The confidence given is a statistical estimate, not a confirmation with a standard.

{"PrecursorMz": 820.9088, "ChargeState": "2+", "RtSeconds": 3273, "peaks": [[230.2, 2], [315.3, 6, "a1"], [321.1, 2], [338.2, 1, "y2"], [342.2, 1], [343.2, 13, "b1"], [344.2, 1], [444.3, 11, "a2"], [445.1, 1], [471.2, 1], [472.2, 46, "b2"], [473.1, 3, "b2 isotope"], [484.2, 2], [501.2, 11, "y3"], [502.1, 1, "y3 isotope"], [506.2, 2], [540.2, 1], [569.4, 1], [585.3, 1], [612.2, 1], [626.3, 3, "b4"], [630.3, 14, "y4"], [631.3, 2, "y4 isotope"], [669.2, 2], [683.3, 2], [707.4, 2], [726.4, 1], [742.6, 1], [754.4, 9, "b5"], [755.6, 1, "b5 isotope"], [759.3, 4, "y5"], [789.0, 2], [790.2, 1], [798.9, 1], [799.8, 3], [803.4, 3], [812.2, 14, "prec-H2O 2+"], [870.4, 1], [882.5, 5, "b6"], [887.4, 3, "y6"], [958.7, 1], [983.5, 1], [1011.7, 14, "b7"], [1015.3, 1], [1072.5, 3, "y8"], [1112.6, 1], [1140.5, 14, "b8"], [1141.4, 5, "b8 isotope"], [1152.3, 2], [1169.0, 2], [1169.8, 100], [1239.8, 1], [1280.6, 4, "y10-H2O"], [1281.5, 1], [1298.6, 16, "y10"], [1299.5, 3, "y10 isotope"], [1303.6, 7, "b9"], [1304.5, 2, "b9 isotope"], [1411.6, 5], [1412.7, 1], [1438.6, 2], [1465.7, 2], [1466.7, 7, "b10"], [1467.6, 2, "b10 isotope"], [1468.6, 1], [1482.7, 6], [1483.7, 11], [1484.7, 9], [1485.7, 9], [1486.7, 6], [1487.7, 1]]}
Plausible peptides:
  (tmt)-LEPGQQEEYYR, near certain
PTMs: a TMT 6/10/11-plex tag on the N-terminus; Monoisotopic mass: 1639.8045 Da; Mass error: -0.9 ppm; Matched intensity: 53%; Bond coverage: 10 of 10; Source protein: Phosphatidylcholine-sterol acyltransferase (LCAT, P04180); Taxon: Homo sapiens

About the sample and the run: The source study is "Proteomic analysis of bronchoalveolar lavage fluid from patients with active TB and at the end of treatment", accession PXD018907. The specimen is from Homo sapiens. BALF supernatant filtered, concentrated, albumin/IgG depleted, acetone precipitated, FASP trypsin digestion, TMT 10-plex labelling, pooled, C18 StageTip high-pH fractionation (10 fractions); nanoLC C18, Orbitrap Fusion Lumos, positive DDA SPS-MS3. The sample: material: bronchoalveolar lavage fluid supernatant; mixed groups: active TB pretreatment and end of treatment in one TMT set; extract: albumin and IgG depleted, C18 StageTip fractionated peptides; fraction: fraction 2. Enzyme: trypsin. Peptides were fragmented with CID and the spectra were recorded on Orbitrap Fusion Lumos. MS2 resolution: low (0.5 m/z tolerance).